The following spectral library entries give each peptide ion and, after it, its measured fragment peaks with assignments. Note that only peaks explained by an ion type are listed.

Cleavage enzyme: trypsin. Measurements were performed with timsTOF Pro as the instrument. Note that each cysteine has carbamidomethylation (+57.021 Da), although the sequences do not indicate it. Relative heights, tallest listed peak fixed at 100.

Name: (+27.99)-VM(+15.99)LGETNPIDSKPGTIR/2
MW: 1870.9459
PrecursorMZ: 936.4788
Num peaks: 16
275.106 7 b(2)
388.188 2 b(3)
445.211 4 b(4)
510.256 1 b(5)-CH4SO
542.302 2 y(10)^2+
543.324 13 y(5)
574.255 5 b(5)
657.289 3 b(6)-H2O
671.410 2 y(6)
705.367 1 y(13)-H2O^2+
758.449 10 y(7)
771.334 2 b(7)-H2O
873.476 2 y(8)
1083.612 5 y(10)
1197.661 2 y(11)
1871.948 100 p
Match confidence: probable, 90%